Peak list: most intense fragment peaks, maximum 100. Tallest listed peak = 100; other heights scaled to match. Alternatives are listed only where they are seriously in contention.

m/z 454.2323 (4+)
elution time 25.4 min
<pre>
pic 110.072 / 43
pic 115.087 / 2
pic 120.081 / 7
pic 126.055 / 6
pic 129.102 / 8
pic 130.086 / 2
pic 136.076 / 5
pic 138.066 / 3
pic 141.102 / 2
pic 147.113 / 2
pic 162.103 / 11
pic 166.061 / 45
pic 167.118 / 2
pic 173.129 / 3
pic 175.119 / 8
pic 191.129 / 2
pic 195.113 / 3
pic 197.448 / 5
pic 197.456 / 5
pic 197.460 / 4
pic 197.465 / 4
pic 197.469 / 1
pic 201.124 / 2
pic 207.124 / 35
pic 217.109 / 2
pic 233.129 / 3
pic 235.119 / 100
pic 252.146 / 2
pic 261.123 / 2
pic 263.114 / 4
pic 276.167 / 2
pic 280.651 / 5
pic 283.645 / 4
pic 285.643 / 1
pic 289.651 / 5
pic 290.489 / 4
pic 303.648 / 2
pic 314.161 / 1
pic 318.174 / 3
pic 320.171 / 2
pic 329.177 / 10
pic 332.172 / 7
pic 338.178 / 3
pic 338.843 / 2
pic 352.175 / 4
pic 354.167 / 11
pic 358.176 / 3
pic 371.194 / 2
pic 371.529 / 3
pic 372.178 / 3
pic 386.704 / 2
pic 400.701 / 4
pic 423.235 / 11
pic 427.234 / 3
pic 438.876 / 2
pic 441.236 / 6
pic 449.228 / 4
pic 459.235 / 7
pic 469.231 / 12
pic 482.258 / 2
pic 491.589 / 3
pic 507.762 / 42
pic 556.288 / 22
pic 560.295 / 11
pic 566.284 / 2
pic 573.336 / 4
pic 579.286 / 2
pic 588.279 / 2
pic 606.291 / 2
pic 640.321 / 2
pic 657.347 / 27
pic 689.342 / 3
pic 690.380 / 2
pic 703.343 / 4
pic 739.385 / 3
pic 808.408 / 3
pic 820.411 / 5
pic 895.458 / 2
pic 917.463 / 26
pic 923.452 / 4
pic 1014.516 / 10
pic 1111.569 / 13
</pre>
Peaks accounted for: b2 = 235.119, imm(H) = 110.072, y8^2 = 507.762, a2 = 207.124, y5 = 657.347, y7 = 917.463, y9^2 = 556.288, y9 = 1111.569, b4 = 469.231, y4 = 560.295, y3 = 423.235, y8 = 1014.516, y5^2 = 329.177, y1 = 175.119, b3 = 332.172, imm(F) = 120.081, y7^2 = 459.235, a4 = 441.236, imm(Y) = 136.076, y4^2 = 280.651, y6 = 820.411, b6^2 = 352.175, b5^2 = 283.645, b6 = 703.343, b7^2 = 400.701, b8^2 = 449.228, int PY-28 = 233.129, int PP = 195.113, int PHPPPY = 689.342, int HPH = 372.178, int PPY = 358.176, y9^3 isotope = 371.529, int PP-28 = 167.118, int PY = 261.123, y2 = 276.167, y9^3 = 371.194, b5 = 566.284, b2-18 = 217.109, y5-17 = 640.321, b10^2 = 579.286, y8^3 = 338.843, y5-18^2 = 320.171, b3-18 = 314.161
Plausible peptides: {"PHPHPHPPPYPHFTR": "very strong"}
Elemental formula: C87H116N26O18
Matched intensity: 73%
Bond coverage: 13 of 14
Protein: Scaffold attachment factor B2 (SAFB2, Q14151)
Location: 937-951
Neutral mass: 1812.900 Da
Residues whose order the peaks leave open: P1-H2

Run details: In terms of species, the sample is from Homo sapiens. Sample conditions: strain: HEK293; material: cells; fraction: 06. Fragmentation technique: HCD.